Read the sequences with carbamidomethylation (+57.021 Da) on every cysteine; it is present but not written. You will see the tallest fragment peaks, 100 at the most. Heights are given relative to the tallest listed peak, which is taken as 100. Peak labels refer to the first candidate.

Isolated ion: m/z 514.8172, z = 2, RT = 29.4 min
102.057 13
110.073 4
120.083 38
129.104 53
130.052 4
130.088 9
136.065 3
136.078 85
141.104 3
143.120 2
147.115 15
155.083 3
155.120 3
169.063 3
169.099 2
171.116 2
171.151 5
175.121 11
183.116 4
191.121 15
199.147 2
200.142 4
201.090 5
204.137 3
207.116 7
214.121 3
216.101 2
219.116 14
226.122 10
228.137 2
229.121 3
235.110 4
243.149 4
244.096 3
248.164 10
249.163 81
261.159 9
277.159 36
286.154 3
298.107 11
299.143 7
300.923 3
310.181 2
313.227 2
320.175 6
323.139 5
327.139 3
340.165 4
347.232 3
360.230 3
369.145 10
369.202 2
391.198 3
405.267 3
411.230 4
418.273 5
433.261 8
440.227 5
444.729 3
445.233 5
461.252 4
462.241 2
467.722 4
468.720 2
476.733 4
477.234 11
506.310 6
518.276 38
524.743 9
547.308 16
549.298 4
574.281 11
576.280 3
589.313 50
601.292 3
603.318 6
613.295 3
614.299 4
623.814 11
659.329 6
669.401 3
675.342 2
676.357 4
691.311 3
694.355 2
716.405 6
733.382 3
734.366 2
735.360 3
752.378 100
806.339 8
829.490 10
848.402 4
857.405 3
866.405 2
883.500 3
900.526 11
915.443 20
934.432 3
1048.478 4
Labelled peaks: 147.12 is y1 +K, 261.16 is y2 +N, 360.23 is y3 +V, 603.32 is y5 +NE, 716.41 is y6 +I, 829.49 is y7 +L, 900.53 is y8 +A, 200.14 is b2 +KA, 313.23 is b3 +L, 669.40 is b6 +INE, 129.10 is y1-18, 130.09 is y1-17, 243.15 is y2-18, 883.50 is y8-17, 183.12 is b2-17, 102.06 is Imm-E
Call: KALINEVNK (90%)
PTMs: none | Chemical formula: C45H81N13O14 | Theoretical neutral mass: 1027.6026 Da | Error: +16.8 ppm | Cleavages seen: 7 of 8 | Source protein: D-alanine--D-alanyl carrier protein ligase (dltA, A0A1D2LZF9) | Protein positions: 497-505 | Protein's organism: Brochothrix thermosphacta
Another precursor seems to contribute: RYLNEGDM(ox)EAVTK (3+), giving 248.16 is y2, 320.18 is b2, 347.23 is y3, 418.27 is y4, 433.26 is b3, 547.31 is b4, 694.36 is y6, 848.40 is b7, 866.41 is y8

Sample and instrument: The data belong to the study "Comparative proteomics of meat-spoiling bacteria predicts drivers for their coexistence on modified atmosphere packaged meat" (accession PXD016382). Sample details: material: bacterial cells; medium: meat simulation medium; time: exponential growth phase. enzyme=trypsin. MS2 spectra: HCD, acquired on Q Exactive HF-X.